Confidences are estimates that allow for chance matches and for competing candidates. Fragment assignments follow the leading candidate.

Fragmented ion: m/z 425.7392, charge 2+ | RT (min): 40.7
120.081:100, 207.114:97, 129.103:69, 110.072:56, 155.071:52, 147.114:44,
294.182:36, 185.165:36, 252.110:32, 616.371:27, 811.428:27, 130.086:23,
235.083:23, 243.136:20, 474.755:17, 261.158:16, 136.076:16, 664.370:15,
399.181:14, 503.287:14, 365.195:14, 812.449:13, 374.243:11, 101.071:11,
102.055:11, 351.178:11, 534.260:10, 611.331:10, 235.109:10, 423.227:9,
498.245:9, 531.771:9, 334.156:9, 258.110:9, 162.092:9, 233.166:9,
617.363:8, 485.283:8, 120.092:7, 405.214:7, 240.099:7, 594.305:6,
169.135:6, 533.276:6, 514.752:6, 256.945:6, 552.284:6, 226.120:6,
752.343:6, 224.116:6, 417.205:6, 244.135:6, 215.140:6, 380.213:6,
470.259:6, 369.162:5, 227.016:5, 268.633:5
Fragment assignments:
mz,ion
147.11,y1
261.16,y2
374.24,y3
503.29,y4
616.37,y5
235.11,b2
129.10,y1-H2O
130.09,y1-NH3
244.14,y2-NH3
207.11,a2
102.06,E immonium
120.08,F immonium
Candidate: SFLELNK (probable, 95%)
Monoisotopic mass: 849.4596 Da | Intensity explained: 41% | Bonds covered: 5 of 6 | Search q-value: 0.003 | Species: Saccharomyces cerevisiae

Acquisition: The biological source of the sample is Saccharomyces cerevisiae. Sample details: material: mitochondria; genotype: wild type; method: Orbitrap Exploris 480, DDA positive mode. Peptides were produced with trypsin as the protease. Fragmentation | HCD.